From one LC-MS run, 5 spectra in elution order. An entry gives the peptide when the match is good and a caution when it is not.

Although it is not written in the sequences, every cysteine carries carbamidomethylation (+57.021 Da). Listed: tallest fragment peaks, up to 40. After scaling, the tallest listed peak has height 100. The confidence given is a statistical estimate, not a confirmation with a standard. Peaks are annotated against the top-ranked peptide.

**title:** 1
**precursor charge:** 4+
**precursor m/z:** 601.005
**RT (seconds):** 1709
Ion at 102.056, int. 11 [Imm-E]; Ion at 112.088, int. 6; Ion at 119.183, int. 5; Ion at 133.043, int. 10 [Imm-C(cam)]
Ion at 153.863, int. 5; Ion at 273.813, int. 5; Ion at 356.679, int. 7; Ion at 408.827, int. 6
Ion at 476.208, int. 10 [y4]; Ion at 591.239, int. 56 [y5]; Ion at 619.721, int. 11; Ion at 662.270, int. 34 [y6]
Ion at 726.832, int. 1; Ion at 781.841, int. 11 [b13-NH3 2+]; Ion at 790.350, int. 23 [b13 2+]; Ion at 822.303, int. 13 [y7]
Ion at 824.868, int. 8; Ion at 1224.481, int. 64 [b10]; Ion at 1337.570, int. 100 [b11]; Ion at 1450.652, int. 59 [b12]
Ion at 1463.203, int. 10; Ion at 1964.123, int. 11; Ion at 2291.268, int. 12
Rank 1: KVHTECCHGDLLECADDRAD, probability 0.90
Chemical formula: C94H149N31O37S3 | From protein: Albumin (ALB, P02768) | Precursor neutral mass: 2399.991 Da

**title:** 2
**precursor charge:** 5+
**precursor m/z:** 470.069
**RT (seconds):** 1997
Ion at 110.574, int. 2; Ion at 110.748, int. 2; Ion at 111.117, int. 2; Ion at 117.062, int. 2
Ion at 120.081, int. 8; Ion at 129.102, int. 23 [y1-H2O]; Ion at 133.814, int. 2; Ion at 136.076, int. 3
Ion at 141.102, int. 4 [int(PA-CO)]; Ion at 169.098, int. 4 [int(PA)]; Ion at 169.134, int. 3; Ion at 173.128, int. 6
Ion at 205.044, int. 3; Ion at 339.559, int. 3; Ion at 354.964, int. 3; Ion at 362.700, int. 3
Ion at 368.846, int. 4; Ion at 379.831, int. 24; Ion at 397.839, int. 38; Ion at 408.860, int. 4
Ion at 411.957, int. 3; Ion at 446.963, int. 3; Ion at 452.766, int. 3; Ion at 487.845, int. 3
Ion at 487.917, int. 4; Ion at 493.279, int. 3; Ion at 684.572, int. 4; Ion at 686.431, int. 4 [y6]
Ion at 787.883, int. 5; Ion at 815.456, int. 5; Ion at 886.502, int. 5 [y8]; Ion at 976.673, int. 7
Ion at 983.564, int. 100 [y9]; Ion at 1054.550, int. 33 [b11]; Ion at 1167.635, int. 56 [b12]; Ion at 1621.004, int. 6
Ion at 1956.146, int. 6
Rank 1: SAKPTKPAASDLPVPAEGVRNIK, probability 0.60
Precursor neutral mass: 2345.309 Da

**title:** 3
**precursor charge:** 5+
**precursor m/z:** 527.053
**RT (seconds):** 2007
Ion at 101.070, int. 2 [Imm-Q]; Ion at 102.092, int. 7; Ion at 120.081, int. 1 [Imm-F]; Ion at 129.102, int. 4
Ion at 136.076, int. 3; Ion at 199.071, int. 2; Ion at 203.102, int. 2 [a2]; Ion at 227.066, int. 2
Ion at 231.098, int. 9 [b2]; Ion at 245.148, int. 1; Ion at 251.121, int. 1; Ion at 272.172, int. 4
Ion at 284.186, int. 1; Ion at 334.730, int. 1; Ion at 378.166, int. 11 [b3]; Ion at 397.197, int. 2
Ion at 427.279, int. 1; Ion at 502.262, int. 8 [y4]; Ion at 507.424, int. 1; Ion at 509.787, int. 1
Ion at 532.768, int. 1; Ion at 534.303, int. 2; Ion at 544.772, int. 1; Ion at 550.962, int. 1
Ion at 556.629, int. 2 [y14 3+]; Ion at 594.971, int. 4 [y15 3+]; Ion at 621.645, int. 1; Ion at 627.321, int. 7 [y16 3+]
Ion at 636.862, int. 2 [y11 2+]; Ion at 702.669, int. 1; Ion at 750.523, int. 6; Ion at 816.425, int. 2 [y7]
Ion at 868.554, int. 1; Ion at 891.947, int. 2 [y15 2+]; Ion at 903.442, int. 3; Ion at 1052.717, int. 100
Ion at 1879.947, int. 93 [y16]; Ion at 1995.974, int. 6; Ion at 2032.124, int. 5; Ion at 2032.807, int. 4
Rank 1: TEFMQDPDEEHLKKSSQVPRTE, probability 0.90
Chemical formula: C111H175N31O41S | From protein: PDZ and LIM domain protein 7 (PDLIM7, Q9NR12) | Precursor neutral mass: 2630.229 Da

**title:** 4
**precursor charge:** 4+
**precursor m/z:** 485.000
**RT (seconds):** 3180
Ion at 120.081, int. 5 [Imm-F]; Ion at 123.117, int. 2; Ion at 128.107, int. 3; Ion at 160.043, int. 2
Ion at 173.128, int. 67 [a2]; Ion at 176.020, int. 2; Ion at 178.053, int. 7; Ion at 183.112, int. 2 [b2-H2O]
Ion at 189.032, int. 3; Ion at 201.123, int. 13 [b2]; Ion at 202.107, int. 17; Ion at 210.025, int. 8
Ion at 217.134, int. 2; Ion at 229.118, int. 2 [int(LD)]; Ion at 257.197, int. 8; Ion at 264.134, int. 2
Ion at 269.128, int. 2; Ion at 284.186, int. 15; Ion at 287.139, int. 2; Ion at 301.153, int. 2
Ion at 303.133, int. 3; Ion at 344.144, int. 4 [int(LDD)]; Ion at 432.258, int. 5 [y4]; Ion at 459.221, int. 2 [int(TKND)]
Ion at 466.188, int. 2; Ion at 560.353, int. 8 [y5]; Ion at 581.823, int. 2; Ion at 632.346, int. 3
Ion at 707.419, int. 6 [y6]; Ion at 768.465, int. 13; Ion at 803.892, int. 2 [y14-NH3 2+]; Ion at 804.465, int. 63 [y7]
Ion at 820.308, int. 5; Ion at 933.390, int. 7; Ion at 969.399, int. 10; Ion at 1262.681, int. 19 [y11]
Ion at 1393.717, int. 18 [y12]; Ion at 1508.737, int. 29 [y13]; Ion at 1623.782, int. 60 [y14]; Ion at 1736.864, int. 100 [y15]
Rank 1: SLLDDMTKNDPFKARVS, probability 0.99
Chemical formula: C83H137N23O28S | From protein: Zyxin (ZYX, Q15942) | Precursor neutral mass: 1935.971 Da

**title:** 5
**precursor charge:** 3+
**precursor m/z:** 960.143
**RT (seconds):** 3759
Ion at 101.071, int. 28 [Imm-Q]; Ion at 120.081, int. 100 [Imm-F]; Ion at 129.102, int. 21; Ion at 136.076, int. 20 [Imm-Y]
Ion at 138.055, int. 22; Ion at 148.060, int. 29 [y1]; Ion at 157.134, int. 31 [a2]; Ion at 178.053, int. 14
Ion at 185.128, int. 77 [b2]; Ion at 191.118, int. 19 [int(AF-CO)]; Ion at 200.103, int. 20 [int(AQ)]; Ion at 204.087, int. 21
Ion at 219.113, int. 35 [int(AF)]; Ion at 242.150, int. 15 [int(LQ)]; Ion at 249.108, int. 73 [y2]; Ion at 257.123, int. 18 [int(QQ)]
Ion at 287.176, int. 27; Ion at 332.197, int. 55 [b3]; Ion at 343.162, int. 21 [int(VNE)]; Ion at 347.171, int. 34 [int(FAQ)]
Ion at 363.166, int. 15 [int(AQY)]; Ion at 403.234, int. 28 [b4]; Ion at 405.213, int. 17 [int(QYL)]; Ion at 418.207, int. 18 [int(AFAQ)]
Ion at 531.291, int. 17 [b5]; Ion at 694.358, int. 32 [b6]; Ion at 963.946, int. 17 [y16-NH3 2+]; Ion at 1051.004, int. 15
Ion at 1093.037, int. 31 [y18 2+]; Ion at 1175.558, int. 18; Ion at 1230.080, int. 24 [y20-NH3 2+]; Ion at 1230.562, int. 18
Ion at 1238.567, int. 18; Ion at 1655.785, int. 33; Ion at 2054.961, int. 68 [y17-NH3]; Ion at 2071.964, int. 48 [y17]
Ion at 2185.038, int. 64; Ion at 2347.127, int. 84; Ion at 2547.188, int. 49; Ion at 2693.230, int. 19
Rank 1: IAFAQYLQQCPFEDHVKLVNEVTE, probability 0.90
Chemical formula: C130H196N32O40S | From protein: Albumin (ALB, P02768) | Precursor neutral mass: 2877.407 Da

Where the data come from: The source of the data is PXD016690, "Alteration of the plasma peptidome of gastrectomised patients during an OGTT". The analysed material came from Homo sapiens. Sample details: material: blood plasma; extract: acetonitrile precipitation and HLB solid-phase extraction (peptides). Sample preparation did not include digestion with a protease. Instrument: Q Exactive.